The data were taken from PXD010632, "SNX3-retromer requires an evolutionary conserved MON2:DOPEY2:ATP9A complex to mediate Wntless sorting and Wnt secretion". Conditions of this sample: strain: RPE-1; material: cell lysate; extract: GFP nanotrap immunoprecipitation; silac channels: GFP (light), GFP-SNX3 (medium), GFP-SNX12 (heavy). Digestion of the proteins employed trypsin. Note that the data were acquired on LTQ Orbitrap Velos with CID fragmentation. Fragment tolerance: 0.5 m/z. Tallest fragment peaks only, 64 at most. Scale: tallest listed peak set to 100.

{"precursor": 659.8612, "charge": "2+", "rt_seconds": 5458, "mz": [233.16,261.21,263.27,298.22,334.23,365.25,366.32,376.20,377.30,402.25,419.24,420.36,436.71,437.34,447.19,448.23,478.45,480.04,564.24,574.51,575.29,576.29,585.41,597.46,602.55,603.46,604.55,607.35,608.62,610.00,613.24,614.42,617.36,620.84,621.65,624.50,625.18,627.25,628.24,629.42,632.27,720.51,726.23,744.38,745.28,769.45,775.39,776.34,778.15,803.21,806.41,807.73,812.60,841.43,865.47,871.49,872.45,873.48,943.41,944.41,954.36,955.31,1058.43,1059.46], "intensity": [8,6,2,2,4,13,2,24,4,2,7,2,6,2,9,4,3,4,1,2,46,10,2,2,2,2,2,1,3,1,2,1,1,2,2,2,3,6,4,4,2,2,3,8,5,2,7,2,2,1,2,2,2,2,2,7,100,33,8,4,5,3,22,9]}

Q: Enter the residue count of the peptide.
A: It has 12 residues.

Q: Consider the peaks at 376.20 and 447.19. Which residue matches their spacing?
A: Here the gap is 70.99, a match for alanine (A) with its residue mass of 71.04.

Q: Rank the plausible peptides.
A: LFDAPEAPLPSR[+6.0201]
Confidence in the match: 0.99
Also possible: none found

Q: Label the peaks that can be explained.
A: 872.45 y(8); 575.29 y(5); 873.48 y(8) isotope; 376.20 b(3); 1058.43 y(10); 365.25 y(3); 576.29 y(5) isotope; 447.19 b(4); 1059.46 y(10) isotope; 943.41 y(9); 744.38 b(7); 233.16 a(2); 419.24 a(4); 775.39 y(7); 436.71 y(8)++; 261.21 b(2); 954.36 b(9); 745.28 b(7) isotope; 377.30 b(3) isotope; 629.42 y(6)-NH3; 448.23 b(4) isotope; 944.41 y(9) isotope; 726.23 b(7)-H2O; 955.31 b(9) isotope; 478.45 y(4); 776.34 y(7) isotope; 841.43 b(8); 366.32 y(3) isotope